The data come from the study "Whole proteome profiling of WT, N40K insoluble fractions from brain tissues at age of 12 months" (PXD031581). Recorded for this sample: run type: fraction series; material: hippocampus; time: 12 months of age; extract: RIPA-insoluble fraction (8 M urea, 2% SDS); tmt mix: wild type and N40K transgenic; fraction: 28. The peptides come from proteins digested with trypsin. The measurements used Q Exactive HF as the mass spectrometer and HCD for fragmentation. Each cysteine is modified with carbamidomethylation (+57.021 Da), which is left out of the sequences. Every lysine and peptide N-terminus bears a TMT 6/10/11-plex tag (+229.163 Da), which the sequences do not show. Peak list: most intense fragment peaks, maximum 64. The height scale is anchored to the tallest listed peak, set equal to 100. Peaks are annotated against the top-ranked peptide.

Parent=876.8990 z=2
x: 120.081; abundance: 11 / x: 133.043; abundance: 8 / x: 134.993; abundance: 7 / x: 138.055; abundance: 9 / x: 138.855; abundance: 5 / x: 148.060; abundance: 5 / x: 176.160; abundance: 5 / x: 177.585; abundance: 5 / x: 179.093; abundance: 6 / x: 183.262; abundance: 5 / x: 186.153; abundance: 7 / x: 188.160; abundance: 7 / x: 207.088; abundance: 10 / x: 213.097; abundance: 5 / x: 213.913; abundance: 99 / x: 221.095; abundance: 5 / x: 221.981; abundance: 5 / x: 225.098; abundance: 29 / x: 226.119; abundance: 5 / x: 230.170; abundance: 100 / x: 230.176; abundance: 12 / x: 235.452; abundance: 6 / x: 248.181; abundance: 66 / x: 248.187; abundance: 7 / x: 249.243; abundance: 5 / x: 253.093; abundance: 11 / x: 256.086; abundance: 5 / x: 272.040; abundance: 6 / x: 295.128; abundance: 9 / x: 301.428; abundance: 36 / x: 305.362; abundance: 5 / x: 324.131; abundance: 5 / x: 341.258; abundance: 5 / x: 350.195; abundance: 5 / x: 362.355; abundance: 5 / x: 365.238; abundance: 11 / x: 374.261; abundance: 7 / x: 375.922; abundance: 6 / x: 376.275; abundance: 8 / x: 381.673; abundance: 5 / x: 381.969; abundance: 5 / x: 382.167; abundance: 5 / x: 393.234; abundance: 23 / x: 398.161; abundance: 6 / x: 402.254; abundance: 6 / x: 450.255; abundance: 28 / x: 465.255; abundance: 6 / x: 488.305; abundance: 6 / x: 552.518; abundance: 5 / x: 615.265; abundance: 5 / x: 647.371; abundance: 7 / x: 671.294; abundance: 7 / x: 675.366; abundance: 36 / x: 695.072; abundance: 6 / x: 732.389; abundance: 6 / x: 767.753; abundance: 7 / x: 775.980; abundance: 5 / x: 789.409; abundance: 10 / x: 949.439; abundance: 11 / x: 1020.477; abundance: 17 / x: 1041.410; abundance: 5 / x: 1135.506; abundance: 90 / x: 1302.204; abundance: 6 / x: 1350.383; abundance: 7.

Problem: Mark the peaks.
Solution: 148.060 [y1] | 295.128 [y2] | 393.234 [b1] | 450.255 [b2] | 675.366 [b4] | 732.389 [b5] | 789.409 [b6] | 949.439 [b7] | 1020.477 [b8] | 1135.506 [b9] | 671.294 [b11-H2O 2+] | 365.238 [a1] | 647.371 [a4] | 324.131 [int. ADH] | 120.081 [immonium F] | 133.043 [immonium C(cam)] | 230.170 [intact tag]

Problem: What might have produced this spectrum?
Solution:
#1 YGPQGGCADHSVFE - very strong